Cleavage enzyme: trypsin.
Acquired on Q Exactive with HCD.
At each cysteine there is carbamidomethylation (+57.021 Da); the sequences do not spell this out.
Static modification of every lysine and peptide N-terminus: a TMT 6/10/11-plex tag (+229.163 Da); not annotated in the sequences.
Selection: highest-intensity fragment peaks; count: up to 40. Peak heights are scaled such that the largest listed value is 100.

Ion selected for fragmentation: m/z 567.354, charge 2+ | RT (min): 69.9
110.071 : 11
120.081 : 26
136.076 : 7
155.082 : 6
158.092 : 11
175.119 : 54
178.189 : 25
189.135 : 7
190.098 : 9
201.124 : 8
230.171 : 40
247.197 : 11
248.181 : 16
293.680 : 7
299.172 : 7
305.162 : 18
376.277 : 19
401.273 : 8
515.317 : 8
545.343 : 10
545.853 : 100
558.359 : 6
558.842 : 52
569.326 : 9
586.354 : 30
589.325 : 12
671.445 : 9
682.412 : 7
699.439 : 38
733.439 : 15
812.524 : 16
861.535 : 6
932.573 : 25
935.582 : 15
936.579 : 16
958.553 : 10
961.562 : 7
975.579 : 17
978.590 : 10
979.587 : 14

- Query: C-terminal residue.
  Arginine [R].

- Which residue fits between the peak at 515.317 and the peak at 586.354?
  gap=71.037; residue=alanine (A); residue mass=71.037

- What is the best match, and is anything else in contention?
  ERAIIFR
Conf.: 0.98

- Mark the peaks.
  120.081 → imm F
158.092 → y1-NH3
175.119 → y1
230.171 → intact tag
305.162 → y2-NH3
515.317 → b2
558.842 → p-NH3^2
569.326 → b3-NH3
586.354 → b3
671.445 → a4
682.412 → b4-NH3
699.439 → b4
812.524 → b5

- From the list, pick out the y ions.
  y1.

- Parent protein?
  Stomatin (STOM, P27105), residues 61 to 67.

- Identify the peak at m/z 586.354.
  The m/z 586.354 peak is b3, meaning the first 3 residues (ERA), charge 1+.

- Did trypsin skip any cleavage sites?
  The enzyme failed to cut after R2, giving a count of 1.